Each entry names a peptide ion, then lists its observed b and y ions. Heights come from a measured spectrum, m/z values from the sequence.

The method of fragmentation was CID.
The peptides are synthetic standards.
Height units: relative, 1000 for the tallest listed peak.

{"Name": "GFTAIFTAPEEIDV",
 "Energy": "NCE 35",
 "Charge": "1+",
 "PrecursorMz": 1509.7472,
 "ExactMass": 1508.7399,
 "m_z": [475.240, 490.266, 637.334, 701.335, 738.382, 772.372, 809.419, 873.420, 906.472, 1020.488, 1035.515, 1133.573, 1164.557, 1204.610, 1277.641, 1305.657, 1392.668, 1452.726],
 "relInt": [1, 10, 40, 1000, 63, 317, 391, 149, 15, 273, 43, 52, 195, 22, 568, 25, 300, 5],
 "label": ["y4", "b5", "b6", "y6", "b7", "y7", "b8", "y8", "b9", "y9", "b10", "y10", "b11", "y11", "b12", "y12", "b13", "y13"]}

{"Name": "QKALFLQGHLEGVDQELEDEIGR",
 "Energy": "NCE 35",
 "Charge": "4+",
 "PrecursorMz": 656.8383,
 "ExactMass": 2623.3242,
 "m_z": [221.145, 232.140, 237.637, 257.161, 328.198, 345.224, 351.221, 359.672, 379.557, 415.250, 416.214, 422.572, 441.282, 441.579, 474.267, 474.602, 480.735, 512.290, 512.944, 555.630, 568.832, 580.280, 588.350, 589.294, 598.644, 599.287, 602.278, 633.354, 636.339, 651.812, 661.864, 679.668, 701.434, 711.399, 717.695, 718.337, 744.844, 760.710, 766.385, 768.912, 790.064, 801.386, 817.411, 829.493, 831.421, 832.763, 832.941, 869.916, 886.515, 897.463, 898.427, 954.005, 960.463, 962.456, 1018.526, 1018.998, 1023.573, 1076.039, 1088.522, 1092.532, 1136.657, 1140.561, 1184.593, 1203.549, 1322.722, 1421.790],
 "relInt": [7, 119, 5, 4, 4, 152, 8, 31, 8, 14, 107, 4, 18, 18, 104, 104, 20, 13, 32, 89, 34, 23, 31, 688, 489, 256, 52, 117, 374, 6, 6, 340, 40, 204, 76, 759, 7, 397, 35, 108, 65, 11, 158, 18, 194, 184, 184, 24, 15, 1000, 368, 140, 39, 23, 33, 33, 1, 12, 2, 1, 2, 96, 4, 2, 2, 2],
 "label": ["b4++", "y2", "y4++", "b2", "b3", "y3", "b6++", "y6++", "b10+++", "b7++", "y7++", "b11+++", "b4", "b12+++", "y4", "b13+++", "y8++", "b9++", "b14+++", "b15+++", "b10++", "y15+++", "b5", "y5", "b16+++", "y16+++", "y10++", "b11++", "b17+++", "y11++", "b12++", "y18+++", "b6", "b13++", "b19+++", "y6", "y13++", "b20+++", "y20+++", "b14++", "y21+++", "y14++", "b22+++", "b7", "y7", "y22+++", "b15++", "y15++", "b8", "b16++", "y16++", "b17++", "y8", "y17++", "b18++", "y18++", "b9", "b19++", "y9", "y19++", "b10", "b20++", "y21++", "y10", "b12", "b13"]}

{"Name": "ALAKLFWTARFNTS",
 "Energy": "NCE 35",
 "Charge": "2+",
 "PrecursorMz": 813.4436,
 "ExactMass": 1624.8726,
 "m_z": [256.166, 321.140, 384.261, 466.274, 468.209, 497.345, 565.275, 579.843, 624.310, 644.413, 653.377, 685.864, 695.347, 710.398, 721.383, 760.922, 796.395, 830.492, 931.540, 982.474, 1002.577, 1129.542, 1158.678, 1242.627, 1305.747, 1370.722, 1419.790, 1441.759, 1520.837],
 "relInt": [23, 10, 102, 24, 45, 309, 12, 89, 214, 300, 130, 331, 311, 426, 147, 663, 510, 155, 117, 697, 98, 1000, 216, 521, 66, 34, 13, 16, 1],
 "label": ["b3", "y3", "b4", "b8++", "y4", "b5", "y9++", "b10++", "y5", "b6", "b11++", "y11++", "y6", "b12++", "y12++", "b13++", "y7", "b7", "b8", "y8", "b9", "y9", "b10", "y10", "b11", "y11", "b12", "y12", "b13"]}

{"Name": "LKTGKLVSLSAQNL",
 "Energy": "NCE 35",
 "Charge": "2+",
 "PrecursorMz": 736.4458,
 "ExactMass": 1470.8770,
 "m_z": [242.186, 246.145, 343.234, 374.203, 400.255, 414.271, 445.241, 470.813, 514.329, 528.350, 532.273, 565.332, 613.877, 641.434, 645.357, 670.898, 679.904, 740.503, 827.535, 831.457, 940.619, 944.541, 1027.651, 1072.636, 1098.688, 1129.658, 1226.747, 1230.705, 1340.790, 1358.800],
 "relInt": [67, 47, 33, 82, 43, 9, 63, 17, 107, 122, 218, 31, 228, 124, 117, 1000, 237, 119, 322, 80, 769, 64, 246, 22, 214, 77, 230, 339, 2, 2],
 "label": ["b2", "y2", "b3", "y3", "b4", "b8++", "y4", "b9++", "b10++", "b5", "y5", "y11++", "b12++", "b6", "y6", "b13++", "y13++", "b7", "b8", "y8", "b9", "y9", "b10", "y10", "b11", "y11", "b12", "y12", "b13", "y13"]}

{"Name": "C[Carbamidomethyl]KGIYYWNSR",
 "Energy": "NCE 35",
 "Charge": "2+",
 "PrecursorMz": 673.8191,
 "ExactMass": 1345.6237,
 "m_z": [262.151, 289.133, 346.154, 363.172, 376.194, 393.186, 459.238, 486.226, 501.246, 543.247, 562.273, 593.804, 622.302, 725.337, 785.365, 888.400, 971.444, 1001.484, 1058.505, 1085.487, 1172.519, 1186.600],
 "relInt": [23, 129, 82, 7, 71, 2, 187, 15, 14, 46, 222, 66, 140, 386, 82, 1000, 49, 148, 897, 20, 26, 3],
 "label": ["y2", "b2", "b3", "y5++", "y3", "b6++", "b4", "b7++", "y7++", "b8++", "y4", "y9++", "b5", "y5", "b6", "y6", "b7", "y7", "y8", "b8", "b9", "y9"]}

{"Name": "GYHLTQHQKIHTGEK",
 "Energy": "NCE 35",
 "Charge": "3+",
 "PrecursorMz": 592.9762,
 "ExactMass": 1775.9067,
 "m_z": [167.092, 221.092, 236.121, 276.155, 286.145, 286.645, 333.177, 358.151, 406.735, 419.204, 434.225, 471.235, 539.294, 547.281, 571.283, 572.283, 603.323, 603.823, 653.847, 672.352, 684.367, 700.341, 710.389, 722.876, 751.387, 778.918, 812.462, 815.908, 837.400, 860.450, 940.521, 965.459, 1077.580, 1093.554, 1205.639, 1206.638, 1306.686, 1343.697],
 "relInt": [2, 27, 6, 15, 9, 9, 33, 271, 26, 56, 101, 191, 208, 132, 254, 257, 35, 35, 364, 132, 212, 84, 1000, 38, 46, 364, 185, 222, 91, 5, 50, 26, 19, 9, 1, 7, 4, 1],
 "label": ["y3++", "b2", "b4++", "y2", "y5++", "b5++", "y3", "b3", "y7++", "b7++", "y4", "b4", "y9++", "b9++", "y5", "b5", "y10++", "b10++", "y11++", "b11++", "y6", "b6", "y12++", "b12++", "b13++", "y13++", "y7", "b14++", "b7", "y14++", "y8", "b8", "y9", "b9", "y10", "b10", "y11", "b11"]}

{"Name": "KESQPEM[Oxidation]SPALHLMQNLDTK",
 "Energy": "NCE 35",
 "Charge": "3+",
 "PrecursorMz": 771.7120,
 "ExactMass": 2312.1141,
 "m_z": [248.160, 258.145, 345.177, 350.169, 363.187, 425.210, 467.203, 473.235, 476.271, 550.282, 570.288, 590.314, 606.824, 607.790, 642.342, 676.319, 699.331, 718.373, 732.861, 734.385, 798.381, 807.903, 846.366, 849.413, 862.411, 872.424, 919.432, 920.950, 933.398, 962.498, 975.974, 984.979, 1030.451, 1099.556, 1101.488, 1212.641, 1214.572, 1283.678, 1351.631, 1380.730, 1464.715, 1467.762, 1595.756, 1840.893],
 "relInt": [636, 171, 94, 29, 190, 91, 69, 263, 107, 625, 151, 284, 185, 193, 299, 857, 462, 654, 823, 395, 363, 234, 96, 1000, 360, 141, 471, 799, 243, 819, 276, 221, 237, 405, 327, 51, 273, 79, 44, 26, 14, 30, 49, 8],
 "label": ["y2", "b2", "b3", "b6++", "y3", "y7++", "b8++", "b4", "y4", "y9++", "b5", "y5", "y10++", "b11++", "y11++", "b12++", "b6", "y6", "b13++", "y13++", "b14++", "y14++", "b7", "y7", "b15++", "y15++", "b16++", "y16++", "b8", "y8", "b17++", "y17++", "b9", "y9", "b10", "y10", "b11", "y11", "b12", "y12", "b13", "y13", "b14", "y16"]}

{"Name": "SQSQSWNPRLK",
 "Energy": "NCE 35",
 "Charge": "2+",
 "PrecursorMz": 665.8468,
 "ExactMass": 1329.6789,
 "m_z": [216.098, 260.197, 303.130, 407.240, 416.298, 431.188, 450.756, 513.351, 518.221, 536.252, 558.301, 592.794, 622.331, 627.394, 704.300, 813.473, 818.343, 900.505, 915.396, 1028.564, 1071.497, 1115.596, 1184.581],
 "relInt": [133, 30, 85, 4, 39, 34, 12, 1000, 67, 13, 589, 29, 27, 463, 28, 362, 104, 462, 9, 129, 86, 407, 99],
 "label": ["b2", "y2", "b3", "y6++", "y3", "b4", "y7++", "y4", "b5", "b9++", "y9++", "b10++", "y10++", "y5", "b6", "y6", "b7", "y7", "b8", "y8", "b9", "y9", "b10"]}

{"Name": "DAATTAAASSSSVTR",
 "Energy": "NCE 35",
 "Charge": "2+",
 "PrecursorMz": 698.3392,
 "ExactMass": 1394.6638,
 "m_z": [258.108, 276.167, 359.156, 362.185, 375.235, 433.222, 460.204, 462.267, 519.265, 531.241, 549.299, 569.789, 602.278, 605.307, 636.331, 640.826, 673.315, 723.363, 760.347, 794.400, 847.379, 865.437, 934.411, 936.474, 1021.443, 1037.522, 1120.512, 1138.570, 1209.607, 1221.559],
 "relInt": [35, 212, 65, 1, 168, 1, 42, 639, 10, 282, 560, 66, 299, 70, 716, 89, 514, 1000, 400, 807, 178, 782, 135, 318, 50, 224, 125, 80, 8, 90],
 "label": ["b3", "y2", "b4", "y7++", "y3", "y9++", "b5", "y4", "y11++", "b6", "y5", "y12++", "b7", "y13++", "y6", "y14++", "b8", "y7", "b9", "y8", "b10", "y9", "b11", "y10", "b12", "y11", "b13", "y12", "y13", "b14"]}